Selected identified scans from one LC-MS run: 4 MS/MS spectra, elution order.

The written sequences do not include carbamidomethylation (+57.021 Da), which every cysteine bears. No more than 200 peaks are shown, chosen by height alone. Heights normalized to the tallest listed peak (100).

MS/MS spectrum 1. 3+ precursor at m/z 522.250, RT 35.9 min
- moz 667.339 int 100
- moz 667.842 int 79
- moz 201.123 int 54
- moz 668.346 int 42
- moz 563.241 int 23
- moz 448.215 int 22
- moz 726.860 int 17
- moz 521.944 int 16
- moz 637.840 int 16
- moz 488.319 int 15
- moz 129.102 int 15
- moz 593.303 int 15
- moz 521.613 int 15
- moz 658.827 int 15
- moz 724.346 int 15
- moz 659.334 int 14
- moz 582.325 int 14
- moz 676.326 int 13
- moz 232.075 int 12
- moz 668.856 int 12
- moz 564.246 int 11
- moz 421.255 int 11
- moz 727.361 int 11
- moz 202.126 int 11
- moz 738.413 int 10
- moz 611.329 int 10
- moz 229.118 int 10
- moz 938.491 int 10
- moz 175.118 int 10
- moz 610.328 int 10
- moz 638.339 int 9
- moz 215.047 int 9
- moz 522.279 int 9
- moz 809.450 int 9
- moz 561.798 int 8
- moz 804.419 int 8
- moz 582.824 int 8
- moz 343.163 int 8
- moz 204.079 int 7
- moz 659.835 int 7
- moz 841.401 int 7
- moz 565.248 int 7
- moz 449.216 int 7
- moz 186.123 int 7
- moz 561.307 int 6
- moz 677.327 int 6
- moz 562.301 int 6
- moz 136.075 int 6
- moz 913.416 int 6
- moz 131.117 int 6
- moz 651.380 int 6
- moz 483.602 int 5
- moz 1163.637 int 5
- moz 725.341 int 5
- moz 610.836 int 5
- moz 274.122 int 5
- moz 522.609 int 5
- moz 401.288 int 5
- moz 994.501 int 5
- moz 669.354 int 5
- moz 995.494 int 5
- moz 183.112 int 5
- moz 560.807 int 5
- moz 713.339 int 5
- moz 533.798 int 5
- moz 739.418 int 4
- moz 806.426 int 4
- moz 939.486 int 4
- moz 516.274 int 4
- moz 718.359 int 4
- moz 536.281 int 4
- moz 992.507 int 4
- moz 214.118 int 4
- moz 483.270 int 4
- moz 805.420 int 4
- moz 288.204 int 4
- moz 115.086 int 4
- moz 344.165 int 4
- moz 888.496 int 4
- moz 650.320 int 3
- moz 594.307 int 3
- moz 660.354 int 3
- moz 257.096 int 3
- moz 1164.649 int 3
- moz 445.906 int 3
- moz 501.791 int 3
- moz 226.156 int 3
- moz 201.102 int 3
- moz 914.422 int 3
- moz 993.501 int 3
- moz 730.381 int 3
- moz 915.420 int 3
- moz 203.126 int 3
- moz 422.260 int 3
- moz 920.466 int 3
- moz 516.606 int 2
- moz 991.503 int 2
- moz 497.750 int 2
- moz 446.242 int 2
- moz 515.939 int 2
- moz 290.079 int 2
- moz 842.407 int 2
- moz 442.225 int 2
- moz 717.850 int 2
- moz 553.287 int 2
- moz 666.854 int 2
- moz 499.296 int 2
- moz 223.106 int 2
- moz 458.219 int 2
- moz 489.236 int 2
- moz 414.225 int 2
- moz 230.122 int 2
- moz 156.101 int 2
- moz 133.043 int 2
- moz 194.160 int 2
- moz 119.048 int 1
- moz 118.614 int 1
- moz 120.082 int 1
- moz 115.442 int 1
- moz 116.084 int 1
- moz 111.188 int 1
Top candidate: ACPREVQMGDFVR, probability 0.99
Fragment matches: imm(F) = 120.082; imm(C(cam)) = 133.043; y1 = 175.118; a2 = 204.079; b2 = 232.075; y3 = 421.255; y3 13C = 422.260; y4 = 536.281; y5 = 593.303; y5 13C = 594.307; internal-PREVQ = 610.328; y11-NH3^2+ = 658.827; y11-NH3^2+ 13C = 659.334; y11-NH3^2+ 13C2 = 659.835; y11^2+ = 667.339; y11^2+ 13C = 667.842; y11^2+ 13C2 = 668.346; b6 = 713.339; y6 = 724.346; b7 = 841.401; b7 13C = 842.407
Another precursor seems to contribute: LCEPKEASYSLIR/3 at m/z 522.60, with b2 = 274.122; y2 = 288.204; y3 = 401.288; y4 = 488.319; y5 = 651.380; y6 = 738.413; y7 = 809.450; b8 = 915.420; y8 = 938.491; y10 = 1163.637

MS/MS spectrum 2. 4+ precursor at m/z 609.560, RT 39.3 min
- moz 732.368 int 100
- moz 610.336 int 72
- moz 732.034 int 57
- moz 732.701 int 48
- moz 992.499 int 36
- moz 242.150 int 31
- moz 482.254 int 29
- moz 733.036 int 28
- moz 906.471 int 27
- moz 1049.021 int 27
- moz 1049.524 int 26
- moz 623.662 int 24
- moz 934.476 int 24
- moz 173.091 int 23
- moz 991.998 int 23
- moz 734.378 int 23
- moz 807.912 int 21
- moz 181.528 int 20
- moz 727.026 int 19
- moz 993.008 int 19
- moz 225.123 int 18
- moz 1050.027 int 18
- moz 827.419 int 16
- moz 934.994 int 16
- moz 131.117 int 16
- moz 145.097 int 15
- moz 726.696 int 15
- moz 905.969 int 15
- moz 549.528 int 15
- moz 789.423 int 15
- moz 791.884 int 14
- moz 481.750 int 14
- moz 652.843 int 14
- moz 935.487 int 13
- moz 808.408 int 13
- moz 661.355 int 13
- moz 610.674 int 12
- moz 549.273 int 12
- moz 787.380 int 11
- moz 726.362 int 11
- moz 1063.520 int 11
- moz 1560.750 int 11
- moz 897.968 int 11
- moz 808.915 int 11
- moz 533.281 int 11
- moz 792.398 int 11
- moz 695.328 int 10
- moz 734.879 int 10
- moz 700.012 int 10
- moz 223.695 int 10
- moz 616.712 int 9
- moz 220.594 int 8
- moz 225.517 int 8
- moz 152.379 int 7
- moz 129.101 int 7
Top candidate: IQPNDGPVFYKVDGQRFGQNR, probability 0.90
Fragment matches: b2-NH3 = 225.123; b2 = 242.150; y8^2+ = 481.750; y19^4+ = 549.273; y19^4+ 13C = 549.528; y11^2+ = 652.843; y19^3+ = 732.034; y19^3+ 13C = 732.368; y19^3+ 13C2 = 732.701; y19^3+ 13C3 = 733.036; y12^2+ = 734.378; y12^2+ 13C = 734.879; y13^2+ = 807.912; y13^2+ 13C = 808.408; y13^2+ 13C2 = 808.915; y15^2+ = 905.969; y15^2+ 13C = 906.471; y16^2+ = 934.476; y17^2+ = 991.998; y17^2+ 13C = 992.499; y17^2+ 13C2 = 993.008; y18^2+ = 1049.021; y18^2+ 13C = 1049.524; y18^2+ 13C2 = 1050.027

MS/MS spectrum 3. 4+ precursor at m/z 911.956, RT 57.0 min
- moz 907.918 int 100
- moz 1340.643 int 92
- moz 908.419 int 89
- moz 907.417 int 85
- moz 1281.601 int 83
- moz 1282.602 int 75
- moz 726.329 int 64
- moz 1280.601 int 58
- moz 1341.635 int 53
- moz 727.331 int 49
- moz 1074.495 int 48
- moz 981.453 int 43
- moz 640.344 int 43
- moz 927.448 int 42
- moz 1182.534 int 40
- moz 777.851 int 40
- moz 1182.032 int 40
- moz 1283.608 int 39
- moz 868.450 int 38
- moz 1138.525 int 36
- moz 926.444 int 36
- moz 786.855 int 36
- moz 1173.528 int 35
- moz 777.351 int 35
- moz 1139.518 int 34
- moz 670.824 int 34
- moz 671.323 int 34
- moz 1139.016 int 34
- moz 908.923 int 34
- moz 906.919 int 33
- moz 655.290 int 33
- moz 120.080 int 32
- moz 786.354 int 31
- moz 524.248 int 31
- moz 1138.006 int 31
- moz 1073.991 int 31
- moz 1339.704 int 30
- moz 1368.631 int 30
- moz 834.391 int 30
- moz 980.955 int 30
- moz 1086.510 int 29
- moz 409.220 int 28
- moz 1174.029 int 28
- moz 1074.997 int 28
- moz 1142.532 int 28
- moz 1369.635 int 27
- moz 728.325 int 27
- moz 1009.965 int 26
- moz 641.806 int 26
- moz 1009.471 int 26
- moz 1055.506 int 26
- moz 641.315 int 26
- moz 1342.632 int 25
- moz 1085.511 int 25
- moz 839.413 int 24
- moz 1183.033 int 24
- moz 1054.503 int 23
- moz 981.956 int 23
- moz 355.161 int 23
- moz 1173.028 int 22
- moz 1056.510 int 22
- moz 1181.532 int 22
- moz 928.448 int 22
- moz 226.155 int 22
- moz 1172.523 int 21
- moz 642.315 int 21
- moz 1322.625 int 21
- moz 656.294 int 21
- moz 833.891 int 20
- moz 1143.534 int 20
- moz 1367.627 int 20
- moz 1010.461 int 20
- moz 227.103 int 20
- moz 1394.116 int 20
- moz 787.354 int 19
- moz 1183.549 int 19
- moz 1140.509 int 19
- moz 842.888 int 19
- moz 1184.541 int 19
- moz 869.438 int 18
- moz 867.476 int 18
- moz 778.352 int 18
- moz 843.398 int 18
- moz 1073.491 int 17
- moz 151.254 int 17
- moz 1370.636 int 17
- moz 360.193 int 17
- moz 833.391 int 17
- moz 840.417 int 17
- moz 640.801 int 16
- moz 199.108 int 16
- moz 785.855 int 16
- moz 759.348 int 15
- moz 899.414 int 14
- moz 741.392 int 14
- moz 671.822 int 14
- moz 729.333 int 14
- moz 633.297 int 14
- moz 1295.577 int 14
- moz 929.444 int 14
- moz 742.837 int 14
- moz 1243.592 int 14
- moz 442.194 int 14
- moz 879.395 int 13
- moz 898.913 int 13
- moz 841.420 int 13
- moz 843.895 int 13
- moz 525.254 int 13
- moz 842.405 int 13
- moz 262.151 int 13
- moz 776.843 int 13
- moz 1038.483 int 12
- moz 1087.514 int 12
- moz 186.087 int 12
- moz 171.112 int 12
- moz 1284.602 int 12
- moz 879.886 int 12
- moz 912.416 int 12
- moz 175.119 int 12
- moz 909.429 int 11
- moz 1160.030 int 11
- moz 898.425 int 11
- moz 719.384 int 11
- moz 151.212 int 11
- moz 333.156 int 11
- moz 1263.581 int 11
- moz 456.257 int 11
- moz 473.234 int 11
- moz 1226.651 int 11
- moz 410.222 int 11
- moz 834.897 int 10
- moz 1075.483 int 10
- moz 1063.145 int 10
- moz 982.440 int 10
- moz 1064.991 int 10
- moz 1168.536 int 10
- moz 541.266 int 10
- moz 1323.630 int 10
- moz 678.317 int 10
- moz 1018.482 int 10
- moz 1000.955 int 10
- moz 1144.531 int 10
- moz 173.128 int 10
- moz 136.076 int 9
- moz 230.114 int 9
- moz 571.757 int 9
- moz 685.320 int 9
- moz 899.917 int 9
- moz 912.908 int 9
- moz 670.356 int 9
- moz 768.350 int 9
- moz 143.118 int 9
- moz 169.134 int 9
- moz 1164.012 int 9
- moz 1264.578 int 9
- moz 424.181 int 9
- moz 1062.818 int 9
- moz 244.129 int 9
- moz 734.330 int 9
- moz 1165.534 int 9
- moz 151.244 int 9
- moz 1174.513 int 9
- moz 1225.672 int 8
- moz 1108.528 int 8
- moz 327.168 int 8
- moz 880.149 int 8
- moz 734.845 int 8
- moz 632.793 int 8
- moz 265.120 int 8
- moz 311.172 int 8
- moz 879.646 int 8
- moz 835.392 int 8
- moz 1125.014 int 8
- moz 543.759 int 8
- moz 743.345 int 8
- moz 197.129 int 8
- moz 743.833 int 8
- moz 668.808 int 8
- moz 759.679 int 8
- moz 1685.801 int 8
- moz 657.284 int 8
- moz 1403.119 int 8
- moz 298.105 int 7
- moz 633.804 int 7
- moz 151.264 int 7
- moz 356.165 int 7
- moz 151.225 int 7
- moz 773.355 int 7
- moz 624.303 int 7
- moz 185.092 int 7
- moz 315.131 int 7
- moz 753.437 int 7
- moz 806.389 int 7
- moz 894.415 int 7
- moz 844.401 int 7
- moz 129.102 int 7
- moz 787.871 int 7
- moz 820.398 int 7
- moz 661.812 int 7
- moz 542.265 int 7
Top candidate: GISSQPKPPFSVNPVYITYTQPTGPSCTPSPSPR, probability 0.90
Fragment matches: imm(F) = 120.080; imm(Y) = 136.076; a2 = 143.118; b2 = 171.112; y1 = 175.119; internal-VNP = 311.172; b4-H2O = 327.168; internal-PVY = 360.193; y4 = 456.257; b5 = 473.234; y11^2+ = 571.757; y6 = 640.344; y13-H2O^2+ = 661.812; b13^2+ = 670.356; y13^2+ = 670.824; y13^2+ 13C = 671.323; y13^2+ 13C2 = 671.822; y14-NH3^2+ = 726.329; y14^2+ = 734.845; y7 = 741.392; y15-NH3^2+ = 776.843; y32^4+ = 869.438; y19^2+ = 1055.506; y10 = 1085.511; y10 13C = 1086.510; y10 13C2 = 1087.514; y11 = 1142.532; y11 13C = 1143.534; y11 13C2 = 1144.531; b12 = 1225.672; y12 = 1243.592; y13-H2O = 1322.625; y13-H2O 13C = 1323.630; b13 = 1339.704; y13 = 1340.643; y13 13C = 1341.635; y13 13C2 = 1342.632; y25-NH3^2+ = 1368.631; y31-NH3^2+ = 1685.801
Another precursor seems to contribute: TPVQDHRSEQSSMSIEFGQESPEQSLAMDFSR/4 at m/z 910.91, with b2 = 199.108; y2 = 262.151; y3 = 409.220; y4 = 524.248; b5 = 541.266; y5 = 655.290; y7 = 839.413; y8 = 926.444; y9 = 1054.503; y10 = 1183.549; y11 = 1280.601; y12 = 1367.627

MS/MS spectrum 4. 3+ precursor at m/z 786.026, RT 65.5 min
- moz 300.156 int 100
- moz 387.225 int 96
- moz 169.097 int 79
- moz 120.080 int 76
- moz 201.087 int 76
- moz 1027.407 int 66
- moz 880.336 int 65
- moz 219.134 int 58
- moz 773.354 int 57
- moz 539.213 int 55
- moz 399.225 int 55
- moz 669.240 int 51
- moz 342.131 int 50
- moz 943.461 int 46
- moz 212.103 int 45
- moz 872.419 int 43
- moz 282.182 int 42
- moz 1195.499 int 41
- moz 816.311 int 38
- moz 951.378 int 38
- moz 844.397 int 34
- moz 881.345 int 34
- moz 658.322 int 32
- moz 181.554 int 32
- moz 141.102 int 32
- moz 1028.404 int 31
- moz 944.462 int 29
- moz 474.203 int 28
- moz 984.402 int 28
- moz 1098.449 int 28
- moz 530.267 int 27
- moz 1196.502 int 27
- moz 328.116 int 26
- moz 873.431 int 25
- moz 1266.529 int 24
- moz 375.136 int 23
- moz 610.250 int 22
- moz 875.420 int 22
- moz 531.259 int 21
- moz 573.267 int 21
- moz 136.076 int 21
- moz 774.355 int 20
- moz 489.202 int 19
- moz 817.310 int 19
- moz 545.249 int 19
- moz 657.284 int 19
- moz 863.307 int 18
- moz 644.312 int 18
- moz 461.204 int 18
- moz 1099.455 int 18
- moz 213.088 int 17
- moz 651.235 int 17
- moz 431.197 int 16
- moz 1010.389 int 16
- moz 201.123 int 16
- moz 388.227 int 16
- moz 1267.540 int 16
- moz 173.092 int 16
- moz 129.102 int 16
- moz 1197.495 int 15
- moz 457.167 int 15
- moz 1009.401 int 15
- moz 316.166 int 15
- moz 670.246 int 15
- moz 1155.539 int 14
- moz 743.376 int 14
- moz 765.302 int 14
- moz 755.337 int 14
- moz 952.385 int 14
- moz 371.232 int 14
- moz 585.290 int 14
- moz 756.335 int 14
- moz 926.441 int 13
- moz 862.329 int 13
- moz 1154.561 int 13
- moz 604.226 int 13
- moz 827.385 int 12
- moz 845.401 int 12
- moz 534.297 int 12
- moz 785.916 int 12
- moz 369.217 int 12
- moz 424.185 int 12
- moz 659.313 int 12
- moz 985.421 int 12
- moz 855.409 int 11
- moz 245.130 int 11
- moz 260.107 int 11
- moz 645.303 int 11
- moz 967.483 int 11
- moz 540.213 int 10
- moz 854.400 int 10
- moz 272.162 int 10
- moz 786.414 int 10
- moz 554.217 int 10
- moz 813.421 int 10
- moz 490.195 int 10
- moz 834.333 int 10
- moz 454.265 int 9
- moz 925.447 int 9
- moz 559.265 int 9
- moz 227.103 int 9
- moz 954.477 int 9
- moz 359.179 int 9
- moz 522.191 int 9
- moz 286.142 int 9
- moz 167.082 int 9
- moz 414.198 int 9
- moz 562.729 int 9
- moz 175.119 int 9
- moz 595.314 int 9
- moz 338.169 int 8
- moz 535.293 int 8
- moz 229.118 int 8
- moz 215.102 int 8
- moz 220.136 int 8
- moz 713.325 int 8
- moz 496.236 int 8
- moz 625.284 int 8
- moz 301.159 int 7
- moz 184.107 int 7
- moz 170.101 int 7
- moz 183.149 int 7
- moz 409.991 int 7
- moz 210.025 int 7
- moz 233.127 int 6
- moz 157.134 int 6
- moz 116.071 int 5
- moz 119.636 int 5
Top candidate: AEVVMQDVAPNPDDPEDFPALS, probability 0.99
Fragment matches: imm(F) = 120.080; a2 = 173.092; b2 = 201.087; y2-H2O = 201.123; y2 = 219.134; y2 13C = 220.136; a3 = 272.162; internal-PAL = 282.182; internal-DVA = 286.142; b3 = 300.156; b3 13C = 301.159; internal-FPA = 316.166; internal-PDD = 328.116; internal-DPE = 342.131; y4-H2O = 369.217; a4 = 371.232; internal-MQD = 375.136; y4 = 387.225; y4 13C = 388.227; b4 = 399.225; internal-QDVA = 414.198; internal-PNPD = 424.185; internal-DFPA = 431.197; internal-VMQD = 474.203; internal-PEDF = 489.202; b5 = 530.267; y5 = 534.297; internal-PNPDD = 539.213; internal-PNPDD 13C = 540.213; b6 = 658.322; internal-PDDPED = 669.240; internal-PDDPED 13C = 670.246; b7-H2O = 755.337; b7-H2O 13C = 756.335; b7 = 773.354; b7 13C = 774.355; b8-H2O = 854.400; b8-H2O 13C = 855.409; b8 = 872.419; b8 13C = 873.431; y8 = 875.420; b9-H2O = 925.447; b9-NH3 = 926.441; b9 = 943.461; b9 13C = 944.462; b11 = 1154.561

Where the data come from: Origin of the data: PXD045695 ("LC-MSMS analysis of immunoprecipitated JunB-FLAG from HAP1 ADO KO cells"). The specimen is from Homo sapiens. The study asks whether N-terminal cysteine proteins are acetylated by NatA or oxidised by the oxygen-sensing enzyme ADO. Here, FLAG-tagged JunB was immunoprecipitated from ADO knockout HAP1 cells treated with control siRNA or siRNA against NAA10 or NAA20, with two biological replicates each. The JunB N-terminal acetylation status was then determined by LC-MS/MS. Proteins were proteolysed with trypsin. Instrument: Orbitrap Eclipse (fragmentation by HCD).